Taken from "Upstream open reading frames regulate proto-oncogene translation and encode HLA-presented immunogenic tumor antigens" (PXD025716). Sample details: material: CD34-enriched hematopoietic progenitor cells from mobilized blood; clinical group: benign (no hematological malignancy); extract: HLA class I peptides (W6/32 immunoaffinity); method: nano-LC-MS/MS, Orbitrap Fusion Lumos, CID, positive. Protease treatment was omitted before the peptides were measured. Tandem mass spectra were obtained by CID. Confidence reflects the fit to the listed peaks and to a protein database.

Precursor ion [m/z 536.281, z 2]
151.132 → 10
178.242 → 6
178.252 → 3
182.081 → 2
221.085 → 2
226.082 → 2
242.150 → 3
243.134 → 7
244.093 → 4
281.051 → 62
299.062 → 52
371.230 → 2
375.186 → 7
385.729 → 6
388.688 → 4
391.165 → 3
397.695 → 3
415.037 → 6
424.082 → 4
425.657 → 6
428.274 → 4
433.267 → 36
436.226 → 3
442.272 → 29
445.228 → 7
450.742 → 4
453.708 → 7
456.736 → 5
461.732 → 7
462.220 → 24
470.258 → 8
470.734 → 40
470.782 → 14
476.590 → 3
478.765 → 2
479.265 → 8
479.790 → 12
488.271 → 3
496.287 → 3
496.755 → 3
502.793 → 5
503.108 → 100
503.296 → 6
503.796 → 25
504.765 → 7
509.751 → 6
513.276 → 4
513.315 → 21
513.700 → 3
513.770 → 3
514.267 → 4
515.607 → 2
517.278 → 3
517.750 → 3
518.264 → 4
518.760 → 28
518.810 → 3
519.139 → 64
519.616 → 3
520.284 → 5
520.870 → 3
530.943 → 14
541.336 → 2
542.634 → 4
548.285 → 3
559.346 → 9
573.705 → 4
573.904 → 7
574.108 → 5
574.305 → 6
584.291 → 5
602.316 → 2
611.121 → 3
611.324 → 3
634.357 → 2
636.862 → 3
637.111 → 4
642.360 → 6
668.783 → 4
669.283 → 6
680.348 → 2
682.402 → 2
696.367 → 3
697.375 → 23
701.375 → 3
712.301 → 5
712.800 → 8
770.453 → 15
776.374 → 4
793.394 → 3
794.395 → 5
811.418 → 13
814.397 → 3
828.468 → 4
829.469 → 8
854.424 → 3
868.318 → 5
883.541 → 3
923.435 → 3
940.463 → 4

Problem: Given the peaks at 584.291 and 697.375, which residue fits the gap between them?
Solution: The residue mass of leucine or isoleucine (L/I) is 113.084, which matches the gap of 113.084.

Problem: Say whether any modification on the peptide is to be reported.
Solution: Nope.

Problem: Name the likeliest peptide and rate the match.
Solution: GRQGANINEI
ID confidence: 99%

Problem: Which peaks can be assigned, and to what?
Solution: 470.734 = b9(2+), 462.220 = b9-NH3(2+), 697.375 = b7, 811.418 = b8, 470.258 = y4-H2O, 375.186 = y3, 243.134 = y2-H2O, 461.732 = b9-H2O(2+), 584.291 = b6, 794.395 = b8-NH3, 940.463 = b9, 923.435 = b9-NH3, 488.271 = y4, 680.348 = b7-NH3, 602.316 = y5

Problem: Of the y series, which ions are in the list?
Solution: y3, y4 and y5.